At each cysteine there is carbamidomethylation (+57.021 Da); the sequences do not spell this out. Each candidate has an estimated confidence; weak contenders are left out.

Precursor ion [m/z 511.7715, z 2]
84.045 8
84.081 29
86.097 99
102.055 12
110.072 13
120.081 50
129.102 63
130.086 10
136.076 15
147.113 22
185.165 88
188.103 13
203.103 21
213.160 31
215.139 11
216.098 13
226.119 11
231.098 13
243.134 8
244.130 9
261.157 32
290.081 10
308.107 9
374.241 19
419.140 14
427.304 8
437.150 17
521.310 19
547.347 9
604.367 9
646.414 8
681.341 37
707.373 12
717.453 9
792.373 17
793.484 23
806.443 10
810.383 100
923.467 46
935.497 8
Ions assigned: 147.11 y1 | 261.16 y2 | 374.24 y3 | 521.31 y4 | 681.34 y5 | 810.38 y6 | 923.47 y7 | 213.16 b2 | 129.10 y1-H2O | 130.09 y1-NH3 | 244.13 y2-NH3 | 792.37 y6-H2O | 185.17 a2 | 215.14 int(LE-CO) | 243.13 int(LE) | 290.08 int(EC) | 308.11 int(CF) | 419.14 int(ECF-H2O) | 437.15 int(ECF) | 84.05 Imm-E-H2O | 84.08 Imm-K-NH3 | 86.10 Imm-L/I | 102.06 Imm-E | 120.08 Imm-F
Peptide: VLECFLNK
Probability: 99%
PTMs: only the fixed ones; Molecular formula: C46H75N11O13S; Precursor mass error: +1.8 ppm; Explained intensity: 80%; Precursor neutral mass: 1021.528 Da; Residues whose order the peaks leave open: none

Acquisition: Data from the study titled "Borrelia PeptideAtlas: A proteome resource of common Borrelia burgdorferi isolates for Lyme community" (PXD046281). organism=Borreliella burgdorferi. Sample details: run type: fraction series; strain: B31-5A4; extract: total proteome, high pH reversed-phase fractionation; fraction: fraction 7.